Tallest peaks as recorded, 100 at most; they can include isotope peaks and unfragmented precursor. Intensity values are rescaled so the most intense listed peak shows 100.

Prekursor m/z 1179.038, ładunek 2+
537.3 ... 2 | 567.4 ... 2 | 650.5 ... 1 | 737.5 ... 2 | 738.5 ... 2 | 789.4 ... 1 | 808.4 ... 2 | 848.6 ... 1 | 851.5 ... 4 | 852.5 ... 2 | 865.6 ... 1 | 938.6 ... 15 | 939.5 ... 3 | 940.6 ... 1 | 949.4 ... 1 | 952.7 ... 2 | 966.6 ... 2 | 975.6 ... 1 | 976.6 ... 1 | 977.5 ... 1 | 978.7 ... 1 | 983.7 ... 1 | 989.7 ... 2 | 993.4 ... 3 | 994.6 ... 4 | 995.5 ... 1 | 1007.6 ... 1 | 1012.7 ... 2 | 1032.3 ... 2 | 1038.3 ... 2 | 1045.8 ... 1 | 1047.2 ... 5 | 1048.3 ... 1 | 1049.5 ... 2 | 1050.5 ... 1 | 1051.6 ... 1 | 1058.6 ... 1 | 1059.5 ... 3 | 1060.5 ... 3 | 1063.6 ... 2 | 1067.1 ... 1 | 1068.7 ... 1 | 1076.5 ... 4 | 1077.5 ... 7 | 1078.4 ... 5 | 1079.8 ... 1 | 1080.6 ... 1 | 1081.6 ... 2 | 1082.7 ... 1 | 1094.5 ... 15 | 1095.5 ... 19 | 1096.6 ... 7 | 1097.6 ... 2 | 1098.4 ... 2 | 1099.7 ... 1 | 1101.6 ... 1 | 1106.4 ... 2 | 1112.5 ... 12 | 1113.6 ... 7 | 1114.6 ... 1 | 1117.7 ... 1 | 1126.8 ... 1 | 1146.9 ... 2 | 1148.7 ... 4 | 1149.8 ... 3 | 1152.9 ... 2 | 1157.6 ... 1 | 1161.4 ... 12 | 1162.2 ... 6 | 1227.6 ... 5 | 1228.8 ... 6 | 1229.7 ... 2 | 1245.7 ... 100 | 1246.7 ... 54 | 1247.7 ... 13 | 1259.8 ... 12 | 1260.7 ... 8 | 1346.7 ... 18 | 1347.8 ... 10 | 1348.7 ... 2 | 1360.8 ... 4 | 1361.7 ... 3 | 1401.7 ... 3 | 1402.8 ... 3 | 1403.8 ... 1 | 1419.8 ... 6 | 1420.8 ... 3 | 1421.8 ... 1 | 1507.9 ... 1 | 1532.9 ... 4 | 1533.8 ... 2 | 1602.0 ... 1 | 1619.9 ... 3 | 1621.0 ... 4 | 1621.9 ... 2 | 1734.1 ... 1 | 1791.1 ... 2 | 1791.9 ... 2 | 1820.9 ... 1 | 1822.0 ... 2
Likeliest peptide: YTC[+71.0371]QGNSWTPPISNSLTC[+57.0215]EK
Match confidence: moderate, 65%
Next best: -
Neutral mass: 2356.061 Da
Labelled peaks: 537.3 y4+ | 851.5 y7+ +NSL | 938.6 y8+ +S | 1148.7 y10+ +PI | 1245.7 y11+ +P | 1346.7 y12+ +T | 1532.9 y13+ +W | 1619.9 y14+ +S | 1791.1 y16+ +GN | 1047.2 y18++ +C[+71.0371]Q | 1112.5 b9+ | 1419.8 b12+ +PPI | 1621.0 b14+ +SN | 1227.6 y11-H2O+ | 1228.8 y11-NH3+ | 993.4 b8-H2O+ | 994.6 b8-NH3+ | 1094.5 b9-H2O+ | 1095.5 b9-NH3+ | 1401.7 b12-H2O+ | 852.5 y7+ M+1 | 939.5 y8+ M+1 | 995.5 b8-NH3+ M+1 | 1096.6 b9-NH3+ M+1 | 1113.6 b9+ M+1 | 1149.8 y10+ M+1 | 1229.7 y11-NH3+ M+1 | 1246.7 y11+ M+1 | 1347.8 y12+ M+1 | 1420.8 b12+ M+1 | 1533.8 y13+ M+1 | 1621.9 b14+ M+1 | 1791.9 y16+ M+1

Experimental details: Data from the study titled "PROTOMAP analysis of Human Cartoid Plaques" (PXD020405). Species of origin: Homo sapiens. Recorded for this sample: material: carotid atherosclerotic plaque tissue; clinical group: carotid atherosclerosis; method: SDS-PAGE in-gel tryptic digest, label-free LC-MS/MS; fraction: gel band 4. The proteins underwent trypsin digestion. Fragmentation was carried out by CID. The fragment scans are low resolution (about ±0.5 m/z).